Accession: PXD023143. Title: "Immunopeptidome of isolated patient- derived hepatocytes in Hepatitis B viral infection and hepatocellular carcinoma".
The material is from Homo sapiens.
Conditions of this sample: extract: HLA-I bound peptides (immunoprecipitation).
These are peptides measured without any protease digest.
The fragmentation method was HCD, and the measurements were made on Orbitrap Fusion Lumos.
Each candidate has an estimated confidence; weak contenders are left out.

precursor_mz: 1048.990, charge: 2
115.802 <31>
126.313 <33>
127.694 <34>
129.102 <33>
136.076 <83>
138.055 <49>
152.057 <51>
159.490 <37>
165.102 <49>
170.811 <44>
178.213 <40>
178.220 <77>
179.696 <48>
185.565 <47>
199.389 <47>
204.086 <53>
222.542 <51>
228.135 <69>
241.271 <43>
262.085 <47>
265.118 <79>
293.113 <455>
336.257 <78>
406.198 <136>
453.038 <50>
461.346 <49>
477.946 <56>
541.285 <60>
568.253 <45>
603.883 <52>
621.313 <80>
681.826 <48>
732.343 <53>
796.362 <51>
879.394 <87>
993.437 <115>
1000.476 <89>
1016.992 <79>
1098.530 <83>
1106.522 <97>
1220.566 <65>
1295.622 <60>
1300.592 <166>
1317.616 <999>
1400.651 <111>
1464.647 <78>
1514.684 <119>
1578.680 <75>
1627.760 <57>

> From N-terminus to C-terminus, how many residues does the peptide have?
17 amino acid residues.

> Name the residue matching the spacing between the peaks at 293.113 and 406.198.
Here the gap is 113.085, a match for leucine or isoleucine (L/I) with its residue mass of 113.084.

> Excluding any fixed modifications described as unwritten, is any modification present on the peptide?
Yes, specifically oxidation on M6.

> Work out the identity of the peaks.
1317.616 y11
293.113 b2
1300.592 y11-NH3
406.198 b3
993.437 y8
1400.651 y12-CH4SO
1106.522 y9
879.394 y7
136.076 Y immonium
621.313 y5
265.118 a2
1016.992 p-CH4SO(2+)
1464.647 y12
1578.680 y13
228.135 internal-LN
1220.566 y10
732.343 y6-H2O
262.085 internal-NM[Oxidation]

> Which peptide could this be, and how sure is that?
YEILNM[Oxidation]PNLNEEQRNGF 0.99

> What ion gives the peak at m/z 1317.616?
At m/z 1317.616 the ion is y11, which denotes the last 11 residues (PNLNEEQRNGF), charge 1+.

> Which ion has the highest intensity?
Ion y11 is the peak at m/z 1317.616: the last 11 residues (PNLNEEQRNGF), charge 1+.

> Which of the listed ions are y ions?
y5, y7, y8, y9, y10, y11, y12 and y13.